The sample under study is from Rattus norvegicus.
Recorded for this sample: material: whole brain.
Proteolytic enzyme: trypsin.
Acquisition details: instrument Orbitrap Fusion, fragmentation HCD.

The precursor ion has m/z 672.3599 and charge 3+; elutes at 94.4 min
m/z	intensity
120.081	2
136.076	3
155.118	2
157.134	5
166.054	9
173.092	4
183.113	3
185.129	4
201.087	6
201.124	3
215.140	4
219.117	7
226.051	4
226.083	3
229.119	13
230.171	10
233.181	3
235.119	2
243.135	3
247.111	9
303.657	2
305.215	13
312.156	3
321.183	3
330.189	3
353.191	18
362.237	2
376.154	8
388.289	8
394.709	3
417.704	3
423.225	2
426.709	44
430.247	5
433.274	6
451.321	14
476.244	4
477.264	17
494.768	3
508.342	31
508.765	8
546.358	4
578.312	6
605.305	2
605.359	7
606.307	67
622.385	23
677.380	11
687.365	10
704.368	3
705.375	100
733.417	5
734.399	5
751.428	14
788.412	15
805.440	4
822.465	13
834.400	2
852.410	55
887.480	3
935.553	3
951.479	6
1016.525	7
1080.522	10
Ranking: {"[+304.2071]-GDEVM[+15.9949]VELAENGK[+304.2071]": "almost certain"}
Elemental formula: C73[13C]14H145N17[15N]4O30S
Theoretical neutral mass: 2014.0538 Da
Mass error: +2.0 ppm
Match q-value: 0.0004
Source protein: Myosin-10 (Myh10, Q9JLT0)
Taxon: Rattus norvegicus
Precursor neutral mass: 2014.058 Da
Order not shown by the fragments: none
Fragment annotation: 451.321 y1 +K[+304.2071], 508.342 y2 +G, 622.385 y3 +N, 751.428 y4 +E, 822.465 y5 +A, 935.553 y6 +L, 362.237 b1 +[+304.2071]-G, 477.264 b2 +D, 606.307 b3 +E, 705.375 b4 +V, 852.410 b5 +M[+15.9949], 951.479 b6 +V, 1080.522 b7 +E, 605.359 y3-NH3, 733.417 y4-H2O, 734.399 y4-NH3, 805.440 y5-NH3, 687.365 b4-H2O, 788.412 b5-CH4SO, 834.400 b5-H2O, 887.480 b6-CH4SO, 1016.525 b7-CH4SO, 578.312 a3, 677.380 a4, 157.134 int. LA-CO, 173.092 int. AE-CO, 185.129 int. LA, 201.087 int. AE, 201.124 int. EV-CO, 215.140 int. EL-CO, 219.117 int. VM[+15.9949]-CO, 229.119 int. EV, 243.135 int. EL, 247.111 int. VM[+15.9949], 376.154 int. EVM[+15.9949], 305.215 cleaved tag